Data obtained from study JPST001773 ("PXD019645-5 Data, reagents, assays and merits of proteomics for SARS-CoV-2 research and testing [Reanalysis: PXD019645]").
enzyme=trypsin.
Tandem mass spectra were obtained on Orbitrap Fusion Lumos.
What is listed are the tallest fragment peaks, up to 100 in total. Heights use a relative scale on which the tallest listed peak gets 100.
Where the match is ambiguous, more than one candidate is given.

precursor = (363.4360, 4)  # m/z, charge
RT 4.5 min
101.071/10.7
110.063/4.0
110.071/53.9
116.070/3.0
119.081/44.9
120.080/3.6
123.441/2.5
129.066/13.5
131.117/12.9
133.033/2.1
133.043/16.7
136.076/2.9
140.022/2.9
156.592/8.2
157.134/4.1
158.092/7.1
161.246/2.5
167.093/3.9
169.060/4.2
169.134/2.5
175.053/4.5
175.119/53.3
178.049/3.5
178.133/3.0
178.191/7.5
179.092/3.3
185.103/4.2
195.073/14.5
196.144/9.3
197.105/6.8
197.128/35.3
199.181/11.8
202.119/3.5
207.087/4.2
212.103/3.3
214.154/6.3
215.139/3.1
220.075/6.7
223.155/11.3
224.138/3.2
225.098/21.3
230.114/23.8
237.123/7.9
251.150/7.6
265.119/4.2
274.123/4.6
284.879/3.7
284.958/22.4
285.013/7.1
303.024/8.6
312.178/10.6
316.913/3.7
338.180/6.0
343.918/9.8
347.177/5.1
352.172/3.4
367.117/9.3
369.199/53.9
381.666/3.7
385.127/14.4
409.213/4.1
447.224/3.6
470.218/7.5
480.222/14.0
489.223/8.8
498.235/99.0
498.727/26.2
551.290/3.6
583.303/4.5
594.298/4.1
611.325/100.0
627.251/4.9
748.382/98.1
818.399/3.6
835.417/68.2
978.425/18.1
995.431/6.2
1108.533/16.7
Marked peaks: Imm-Q 101.071 | Imm-H 110.071 | Imm-C(cam) 133.043 | y2^2 156.592 | y1-NH3 158.092 | y1 175.119 | y3^2 185.103 | SH-CO internal 197.105 | a2 202.119 | SH-H2O internal 207.087 | b2-H2O 212.103 | HL-CO internal 223.155 | SH internal 225.098 | b2 230.114 | HL internal 251.150 | LC[Carbamidomethyl] internal 274.123 | y2 312.178 | SHL internal 338.180 | y3-NH3 352.172 | C[Carbamidomethyl]SH-H2O internal 367.117 | y3 369.199 | C[Carbamidomethyl]SH internal 385.127 | y8-H2O^2 489.223 | y5-NH3 594.298 | y5 611.325 | y6 748.382 | y7 835.417 | y8-NH3 978.425 | y9 1108.533
Leading candidate: TQILC[Carbamidomethyl]SHLEGHR (confident, 99%)
Modified residues: carbamidomethylation on C5
Chemical formula: C60H99N21O19S
Monoisotopic mass: 1449.7147 Da
Share of listed intensity explained: 58%
Bonds covered: 8 of 11
Residues whose order the peaks leave open: T1-Q2, L4-C5, L8-E9